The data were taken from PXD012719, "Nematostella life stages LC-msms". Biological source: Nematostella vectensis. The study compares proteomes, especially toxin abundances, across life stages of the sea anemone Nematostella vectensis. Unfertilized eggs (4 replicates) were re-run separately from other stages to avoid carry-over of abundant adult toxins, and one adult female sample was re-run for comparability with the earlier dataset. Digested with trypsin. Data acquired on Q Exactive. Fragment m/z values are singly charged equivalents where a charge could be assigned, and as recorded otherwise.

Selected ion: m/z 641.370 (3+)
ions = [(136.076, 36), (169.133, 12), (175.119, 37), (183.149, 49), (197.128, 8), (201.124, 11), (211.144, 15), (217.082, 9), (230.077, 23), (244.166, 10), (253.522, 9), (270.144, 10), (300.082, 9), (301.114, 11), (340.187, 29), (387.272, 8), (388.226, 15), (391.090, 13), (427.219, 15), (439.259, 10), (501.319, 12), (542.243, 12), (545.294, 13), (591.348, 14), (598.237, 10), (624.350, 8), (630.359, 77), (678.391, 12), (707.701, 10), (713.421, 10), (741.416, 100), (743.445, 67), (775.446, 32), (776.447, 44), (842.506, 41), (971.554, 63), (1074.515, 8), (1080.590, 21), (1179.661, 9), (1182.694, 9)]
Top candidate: KISSEPVPLEVIENIVR
Confidence in the match: 99%
Also possible: n/a
Bond coverage: 9 of 16; Measured neutral mass: 1921.088 Da
Fragment ions: 169.133 -> internal-PV-CO, 175.119 -> y1, 183.149 -> internal-PL-CO, 197.128 -> internal-PV, 201.124 -> internal-IS, 211.144 -> internal-PL, 217.082 -> internal-SE, 340.187 -> internal-PLE, 387.272 -> y3, 439.259 -> internal-VPLE, 501.319 -> y4, 545.294 -> b5, 591.348 -> y10(2+), 630.359 -> y5, 713.421 -> a7, 741.416 -> b7, 743.445 -> y6, 842.506 -> y7, 971.554 -> y8, 1080.590 -> b10, 1179.661 -> b11